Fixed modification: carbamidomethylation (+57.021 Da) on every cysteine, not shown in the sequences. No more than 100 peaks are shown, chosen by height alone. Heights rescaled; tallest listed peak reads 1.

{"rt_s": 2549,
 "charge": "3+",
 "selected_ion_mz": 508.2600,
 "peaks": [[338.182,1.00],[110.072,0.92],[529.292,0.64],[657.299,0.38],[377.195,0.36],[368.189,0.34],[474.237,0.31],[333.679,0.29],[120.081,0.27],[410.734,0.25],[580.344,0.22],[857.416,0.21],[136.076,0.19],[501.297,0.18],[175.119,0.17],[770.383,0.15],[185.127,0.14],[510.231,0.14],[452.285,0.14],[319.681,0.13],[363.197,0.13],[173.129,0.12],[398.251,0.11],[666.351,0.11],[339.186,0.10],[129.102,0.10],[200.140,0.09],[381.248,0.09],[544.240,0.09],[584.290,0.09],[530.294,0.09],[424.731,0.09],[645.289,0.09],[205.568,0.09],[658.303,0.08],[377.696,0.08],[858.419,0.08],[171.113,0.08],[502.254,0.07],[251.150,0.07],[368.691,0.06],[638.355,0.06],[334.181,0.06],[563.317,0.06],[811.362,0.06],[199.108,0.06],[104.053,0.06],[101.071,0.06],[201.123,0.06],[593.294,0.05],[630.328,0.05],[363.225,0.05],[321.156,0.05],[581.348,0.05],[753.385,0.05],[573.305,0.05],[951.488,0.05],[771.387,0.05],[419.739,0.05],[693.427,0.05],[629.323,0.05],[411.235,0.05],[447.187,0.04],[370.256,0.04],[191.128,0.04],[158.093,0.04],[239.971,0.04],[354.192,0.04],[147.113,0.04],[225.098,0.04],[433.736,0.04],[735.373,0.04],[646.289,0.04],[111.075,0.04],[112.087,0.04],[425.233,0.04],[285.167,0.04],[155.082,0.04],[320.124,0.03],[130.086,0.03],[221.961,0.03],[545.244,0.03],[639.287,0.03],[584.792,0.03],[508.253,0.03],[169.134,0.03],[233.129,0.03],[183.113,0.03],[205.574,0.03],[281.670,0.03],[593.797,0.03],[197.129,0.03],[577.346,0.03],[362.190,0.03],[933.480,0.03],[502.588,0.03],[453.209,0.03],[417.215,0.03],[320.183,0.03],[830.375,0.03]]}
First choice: RQLMHSLFGDYR [99%]
Molecular formula: C67H103N21O18S
Monoisotopic mass: 1521.7511 Da
Precursor mass error: +4.7 ppm
Taxon: Homo sapiens
Annotated peaks:
101.071	imm(Q)
104.053	imm(M)
110.072	imm(H)
111.075	imm(H) iso1
112.087	imm(R-NH3)
120.081	imm(F)
136.076	imm(Y)
158.093	y1-NH3
173.129	internal SL-CO
175.119	y1
183.113	internal SL-H2O
201.123	internal SL
225.098	internal HS
285.167	b2
320.124	internal FGD
321.156	y2-NH3
333.679	b5^2+
334.181	b5^2+ iso1
338.182	y2
339.186	y2 iso1
368.189	b6-H2O^2+
368.691	b6-H2O^2+ iso1
370.256	a3
377.195	b6^2+
377.696	b6^2+ iso1
398.251	b3
424.731	b7-H2O^2+
425.233	b7-H2O^2+ iso1
433.736	b7^2+
453.209	y3
501.297	a4
502.254	parent-H2O^3+
502.588	parent-H2O^3+ iso1
510.231	y4
529.292	b4
530.294	b4 iso1
584.290	b10-H2O^2+
584.792	b10-H2O^2+ iso1
593.294	b10^2+
593.797	b10^2+ iso1
638.355	a5
639.287	y5-H2O
657.299	y5
658.303	y5 iso1
666.351	b5
735.373	b6-H2O
753.385	b6
770.383	y6
771.387	y6 iso1
857.416	y7
858.419	y7 iso1

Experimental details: The sample under study is from Homo sapiens. Sample details: strain: HEK293; material: cells; method: SILAC labelling; fraction: 10. Enzymatic digestion was performed using trypsin. Fragmentation by HCD.